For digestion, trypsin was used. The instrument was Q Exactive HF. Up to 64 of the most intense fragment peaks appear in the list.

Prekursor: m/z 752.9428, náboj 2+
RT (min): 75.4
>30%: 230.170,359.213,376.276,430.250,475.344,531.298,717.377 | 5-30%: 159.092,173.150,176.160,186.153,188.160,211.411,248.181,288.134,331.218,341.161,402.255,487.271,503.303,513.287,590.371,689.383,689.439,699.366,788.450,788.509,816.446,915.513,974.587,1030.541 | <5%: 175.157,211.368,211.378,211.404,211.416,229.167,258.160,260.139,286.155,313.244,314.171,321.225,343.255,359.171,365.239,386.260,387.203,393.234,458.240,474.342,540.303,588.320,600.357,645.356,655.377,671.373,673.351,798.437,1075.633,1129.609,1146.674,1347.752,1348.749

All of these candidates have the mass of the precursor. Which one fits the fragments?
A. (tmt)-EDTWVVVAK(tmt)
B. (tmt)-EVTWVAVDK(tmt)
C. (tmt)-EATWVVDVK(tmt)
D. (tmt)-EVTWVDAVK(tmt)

C
Ion matches (b and y): 4 for A, 6 for B, 16 for C and 6 for D.

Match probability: 99%
Labelled peaks: 376.276: y1 | 475.344: y2 | 590.371: y3 | 689.439: y4 | 788.509: y5 | 974.587: y6 | 1075.633: y7 | 1146.674: y8 | 359.213: b1 | 430.250: b2 | 531.298: b3 | 717.377: b4 | 816.446: b5 | 915.513: b6 | 1030.541: b7 | 1129.609: b8 | 513.287: b3-H2O | 699.366: b4-H2O | 798.437: b5-H2O | 331.218: a1 | 402.255: a2 | 503.303: a3 | 689.383: a4 | 788.450: a5 | 258.160: internal WV-CO | 260.139: internal TW-CO | 286.155: internal WV | 288.134: internal TW | 314.171: internal VVD | 341.161: internal ATW-H2O | 359.171: internal ATW | 387.203: internal TWV | 458.240: internal ATWV | 159.092: imm. W | 230.170: tag ion